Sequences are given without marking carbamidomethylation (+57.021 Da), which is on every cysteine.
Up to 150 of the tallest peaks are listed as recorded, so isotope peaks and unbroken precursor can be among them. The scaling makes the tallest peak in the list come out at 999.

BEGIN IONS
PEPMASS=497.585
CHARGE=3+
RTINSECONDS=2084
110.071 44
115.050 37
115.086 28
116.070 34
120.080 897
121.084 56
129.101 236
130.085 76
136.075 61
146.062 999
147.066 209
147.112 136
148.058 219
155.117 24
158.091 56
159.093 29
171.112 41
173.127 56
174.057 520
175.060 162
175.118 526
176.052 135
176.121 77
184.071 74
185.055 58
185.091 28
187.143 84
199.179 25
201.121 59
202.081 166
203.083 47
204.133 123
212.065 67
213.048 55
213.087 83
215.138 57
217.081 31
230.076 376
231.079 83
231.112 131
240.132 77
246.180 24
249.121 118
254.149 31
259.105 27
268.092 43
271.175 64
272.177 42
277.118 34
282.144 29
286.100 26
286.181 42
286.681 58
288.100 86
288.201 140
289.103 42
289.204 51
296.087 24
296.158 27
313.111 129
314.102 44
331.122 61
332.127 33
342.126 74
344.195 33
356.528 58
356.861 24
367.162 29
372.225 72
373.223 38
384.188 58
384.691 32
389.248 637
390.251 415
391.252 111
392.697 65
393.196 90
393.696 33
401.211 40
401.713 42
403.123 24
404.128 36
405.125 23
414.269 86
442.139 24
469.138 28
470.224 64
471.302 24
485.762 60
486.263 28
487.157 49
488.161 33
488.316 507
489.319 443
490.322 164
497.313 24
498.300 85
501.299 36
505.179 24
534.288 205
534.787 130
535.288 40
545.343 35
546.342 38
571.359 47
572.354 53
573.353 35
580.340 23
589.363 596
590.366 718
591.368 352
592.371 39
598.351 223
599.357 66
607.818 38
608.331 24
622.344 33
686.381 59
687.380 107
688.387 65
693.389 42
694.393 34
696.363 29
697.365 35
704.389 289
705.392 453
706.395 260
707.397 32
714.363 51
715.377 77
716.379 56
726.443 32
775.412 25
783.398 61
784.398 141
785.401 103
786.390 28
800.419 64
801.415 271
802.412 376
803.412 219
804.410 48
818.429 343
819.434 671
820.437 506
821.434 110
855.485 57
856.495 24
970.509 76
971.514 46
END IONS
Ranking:
* EFFPDEKPSPLGK 99%
Modified residues: none; Molecular formula: C70H103N15O21; Monoisotopic mass: 1489.7453 Da; Bonds covered: 10 of 12; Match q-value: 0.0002; Residues whose order the peaks leave open: E1-F2, P10-L11
Interpreted peaks: 120.080 F immonium, 121.084 F immonium isotope, 129.101 y1-H2O, 130.085 y1-NH3, 147.112 y1, 204.133 y2, 249.121 a2, 259.105 b2-H2O, 277.118 b2, 356.528 y10^3, 356.861 y10^3 isotope, 414.269 y4, 485.762 y9^2, 486.263 y9^2 isotope, 501.299 y5, 534.288 y10^2, 534.787 y10^2 isotope, 535.288 y10^2 2nd isotope, 580.340 y6-H2O, 598.351 y6, 599.357 y6 isotope, 607.818 y11^2, 726.443 y7, 855.485 y8, 856.495 y8 isotope, 970.509 y9, 971.514 y9 isotope

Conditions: Digest: trypsin. Acquisition: HCD on Orbitrap Exploris 480.